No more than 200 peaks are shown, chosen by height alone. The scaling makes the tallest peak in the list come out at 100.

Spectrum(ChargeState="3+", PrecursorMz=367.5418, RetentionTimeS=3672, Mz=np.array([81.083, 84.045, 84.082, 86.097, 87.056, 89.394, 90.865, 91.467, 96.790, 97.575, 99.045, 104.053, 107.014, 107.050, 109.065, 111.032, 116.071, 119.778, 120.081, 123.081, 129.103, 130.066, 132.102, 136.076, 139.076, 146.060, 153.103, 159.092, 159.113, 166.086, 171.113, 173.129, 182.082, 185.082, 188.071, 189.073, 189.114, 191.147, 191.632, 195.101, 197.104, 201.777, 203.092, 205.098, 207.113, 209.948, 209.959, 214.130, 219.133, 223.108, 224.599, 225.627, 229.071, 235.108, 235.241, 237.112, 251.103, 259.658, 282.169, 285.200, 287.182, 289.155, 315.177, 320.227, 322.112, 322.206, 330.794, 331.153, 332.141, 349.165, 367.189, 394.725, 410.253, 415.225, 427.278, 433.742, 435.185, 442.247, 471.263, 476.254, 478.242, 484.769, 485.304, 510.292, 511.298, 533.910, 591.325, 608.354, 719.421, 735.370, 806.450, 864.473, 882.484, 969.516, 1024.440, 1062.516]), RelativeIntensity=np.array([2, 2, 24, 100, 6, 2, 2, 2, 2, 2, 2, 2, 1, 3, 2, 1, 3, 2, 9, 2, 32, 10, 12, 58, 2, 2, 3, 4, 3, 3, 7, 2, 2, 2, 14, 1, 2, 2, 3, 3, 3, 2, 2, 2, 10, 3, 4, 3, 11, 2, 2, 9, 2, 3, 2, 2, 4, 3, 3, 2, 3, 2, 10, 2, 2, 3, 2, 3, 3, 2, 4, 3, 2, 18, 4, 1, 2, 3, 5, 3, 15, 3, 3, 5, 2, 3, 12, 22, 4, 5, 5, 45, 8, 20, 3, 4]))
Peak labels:
132.102  y1 +I
219.133  y2 +S
510.292  y4 +KY
214.130  b2 +GR
315.177  b3 +T
478.242  b4 +Y
591.325  b5 +L
719.421  b6 +K
882.484  b7 +Y
969.516  b8 +S
197.104  b2-NH3
864.473  b7-H2O
476.254  b8-H2O^2
287.182  a3
223.108  YS-CO internal
251.103  YS internal
84.082  imm. K-NH3
86.097  imm. L/I
136.076  imm. Y
511.298  y4 M+1
Likeliest peptide: GRTYLKYSI
Reliability: 0.99
Close rivals: none
Modifications: none
Calculated monoisotopic mass: 1099.6026 Da
Share of listed intensity explained: 53%
Observed mass: 1099.604 Da

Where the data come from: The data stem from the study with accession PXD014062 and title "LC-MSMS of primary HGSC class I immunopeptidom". The sample originates from Homo sapiens. Sample conditions: material: ovarian tumor tissue; clinical group: high-grade serous ovarian carcinoma; extract: MHC class I immunoprecipitated peptides (W6/32). No protease step here; the peptides were measured undigested. Note that the instrument was Q Exactive HF.